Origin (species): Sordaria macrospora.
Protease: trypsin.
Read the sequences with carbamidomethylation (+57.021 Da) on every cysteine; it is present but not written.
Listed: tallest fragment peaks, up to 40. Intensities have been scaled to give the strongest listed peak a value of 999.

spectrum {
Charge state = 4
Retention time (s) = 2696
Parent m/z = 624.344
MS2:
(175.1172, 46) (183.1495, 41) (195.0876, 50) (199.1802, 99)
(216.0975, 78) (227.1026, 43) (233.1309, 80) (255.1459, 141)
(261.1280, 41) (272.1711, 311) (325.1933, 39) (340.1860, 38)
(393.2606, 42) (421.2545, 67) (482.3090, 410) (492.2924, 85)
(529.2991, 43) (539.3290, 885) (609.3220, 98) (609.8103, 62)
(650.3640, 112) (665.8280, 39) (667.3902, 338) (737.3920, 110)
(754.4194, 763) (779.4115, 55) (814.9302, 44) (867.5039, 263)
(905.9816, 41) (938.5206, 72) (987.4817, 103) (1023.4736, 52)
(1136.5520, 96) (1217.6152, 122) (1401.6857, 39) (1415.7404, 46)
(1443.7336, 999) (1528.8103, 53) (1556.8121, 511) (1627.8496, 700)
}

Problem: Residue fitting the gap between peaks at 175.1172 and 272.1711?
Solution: The difference is 97.0539, which corresponds to proline (P), residue mass 97.0528.

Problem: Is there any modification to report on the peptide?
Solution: None.

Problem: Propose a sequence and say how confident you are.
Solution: LIGHAQAGREPSPELALSQGPIPR
How sure: very high, 99%
Runners-up: -

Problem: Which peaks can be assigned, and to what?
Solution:
y1: 175.12
int GH: 195.09
a2: 199.18
int SQ: 216.10
int EP: 227.10
y2-17: 255.15
y2: 272.17
int PEL: 340.19
a4: 393.26
b4: 421.25
y4: 482.31
b5: 492.29
y5: 539.33
b12^2: 609.32
y6-17: 650.36
y6: 667.39
y7-17: 737.39
y7: 754.42
y8: 867.50
b18-17^2: 905.98
a14: 1415.74
b14: 1443.73
a15: 1528.81
b15: 1556.81
b16: 1627.85

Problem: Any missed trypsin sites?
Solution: Missed sites: 1, after R9.

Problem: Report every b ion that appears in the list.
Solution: b4, b5, b12, b14, b15 and b16.